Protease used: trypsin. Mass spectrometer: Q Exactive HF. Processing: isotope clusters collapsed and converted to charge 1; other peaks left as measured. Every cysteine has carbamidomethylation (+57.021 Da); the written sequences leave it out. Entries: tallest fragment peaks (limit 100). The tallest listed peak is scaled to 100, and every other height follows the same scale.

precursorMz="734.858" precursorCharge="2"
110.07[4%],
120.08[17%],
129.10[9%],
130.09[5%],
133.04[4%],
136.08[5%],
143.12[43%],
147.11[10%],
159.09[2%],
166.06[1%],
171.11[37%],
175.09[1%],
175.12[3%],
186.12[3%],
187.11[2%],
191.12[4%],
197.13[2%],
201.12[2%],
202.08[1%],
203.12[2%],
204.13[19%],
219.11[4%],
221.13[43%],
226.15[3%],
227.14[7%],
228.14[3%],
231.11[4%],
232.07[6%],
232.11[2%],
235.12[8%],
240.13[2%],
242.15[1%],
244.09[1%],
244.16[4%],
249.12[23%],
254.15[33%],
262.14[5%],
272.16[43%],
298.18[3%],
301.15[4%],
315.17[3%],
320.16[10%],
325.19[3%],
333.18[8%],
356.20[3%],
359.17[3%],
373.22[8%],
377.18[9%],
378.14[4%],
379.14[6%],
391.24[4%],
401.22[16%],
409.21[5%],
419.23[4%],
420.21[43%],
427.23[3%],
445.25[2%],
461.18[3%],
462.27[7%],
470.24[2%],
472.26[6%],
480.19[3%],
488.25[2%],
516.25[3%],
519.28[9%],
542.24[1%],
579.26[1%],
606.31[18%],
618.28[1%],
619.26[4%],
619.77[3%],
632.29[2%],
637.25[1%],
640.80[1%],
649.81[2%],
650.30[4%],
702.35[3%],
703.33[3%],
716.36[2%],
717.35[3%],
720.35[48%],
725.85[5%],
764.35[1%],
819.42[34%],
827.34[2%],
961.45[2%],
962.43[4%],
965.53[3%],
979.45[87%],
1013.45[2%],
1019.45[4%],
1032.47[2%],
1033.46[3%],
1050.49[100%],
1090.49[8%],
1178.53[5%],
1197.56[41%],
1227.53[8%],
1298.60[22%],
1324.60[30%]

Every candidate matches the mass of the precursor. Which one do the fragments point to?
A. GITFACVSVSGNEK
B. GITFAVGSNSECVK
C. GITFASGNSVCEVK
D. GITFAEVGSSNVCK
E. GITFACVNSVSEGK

The answer is E. Looking at matched b and y ions, we get 12 for A, 9 for B, 9 for C, 9 for D and 17 for E.

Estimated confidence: near certain
Assigned peaks: y1 = 147.11, y2 = 204.13, y3 = 333.18, y4 = 420.21, y5 = 519.28, y6 = 606.31, y7 = 720.35, y8 = 819.42, y9 = 979.45, y10 = 1050.49, y11 = 1197.56, y12 = 1298.60, y12++ = 649.81, b2 = 171.11, b3 = 272.16, b4 = 419.23, b6 = 650.30, y1-H2O = 129.10, y1-NH3 = 130.09, y2-H2O = 186.12, y2-NH3 = 187.11, y3-H2O = 315.17, y7-H2O = 702.35, y7-NH3 = 703.33, y9-NH3 = 962.43, y10-NH3 = 1033.46, y12-H2O++ = 640.80, b3-H2O = 254.15, b4-H2O = 401.22, b5-H2O = 472.26, b6-H2O = 632.29, b10-NH3 = 1032.47, a2 = 143.12, a3 = 244.16, a4 = 391.24, parent-H2O++ = 725.85, internal FA-CO = 191.12, internal NS = 202.08, internal FA = 219.11, internal TF-CO = 221.13, internal TF-H2O = 231.11, internal AC = 232.07, internal TF = 249.12, internal VNS = 301.15, internal TFA = 320.16, internal FAC = 379.14, internal CVNS = 461.18, internal TFAC = 480.19, imm. F = 120.08, imm. C(cam) = 133.04